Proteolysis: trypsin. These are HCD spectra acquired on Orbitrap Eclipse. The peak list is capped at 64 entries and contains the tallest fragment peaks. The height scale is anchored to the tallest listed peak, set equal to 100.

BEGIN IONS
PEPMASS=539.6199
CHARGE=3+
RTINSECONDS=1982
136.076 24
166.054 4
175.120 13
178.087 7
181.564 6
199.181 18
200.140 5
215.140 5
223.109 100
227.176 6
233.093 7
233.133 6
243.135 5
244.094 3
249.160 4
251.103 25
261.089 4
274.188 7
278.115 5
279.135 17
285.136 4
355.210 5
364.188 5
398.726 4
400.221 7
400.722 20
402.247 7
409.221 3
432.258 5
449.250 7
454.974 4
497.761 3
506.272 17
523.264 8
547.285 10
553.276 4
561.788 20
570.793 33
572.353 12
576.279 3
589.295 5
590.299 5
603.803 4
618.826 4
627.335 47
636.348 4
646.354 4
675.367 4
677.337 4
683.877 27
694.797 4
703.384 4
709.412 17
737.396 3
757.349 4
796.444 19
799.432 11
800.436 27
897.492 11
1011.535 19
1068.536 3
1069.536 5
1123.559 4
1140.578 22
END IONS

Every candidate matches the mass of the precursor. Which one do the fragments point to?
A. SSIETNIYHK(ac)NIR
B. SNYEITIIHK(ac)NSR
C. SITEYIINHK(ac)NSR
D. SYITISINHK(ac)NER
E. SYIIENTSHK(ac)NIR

(E)

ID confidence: high
Peak assignments: {"136.076": "imm. Y", "175.120": "y1", "199.181": "internal II-28", "215.140": "internal IE-28", "223.109": "a2", "227.176": "internal II", "233.093": "b2-18", "243.135": "internal IE", "244.094": "internal EN", "251.103": "b2", "355.210": "y5^2", "364.188": "b3", "398.726": "y6^2", "402.247": "y3", "449.250": "y7^2", "497.761": "y8-17^2", "506.272": "y8^2", "561.788": "y9-18^2", "570.793": "y9^2", "572.353": "y4", "618.826": "y10-17^2", "627.335": "y10^2", "675.367": "y11-17^2", "683.877": "y11^2", "709.412": "y5", "796.444": "y6", "897.492": "y7", "1011.535": "y8", "1123.559": "y9-17", "1140.578": "y9"}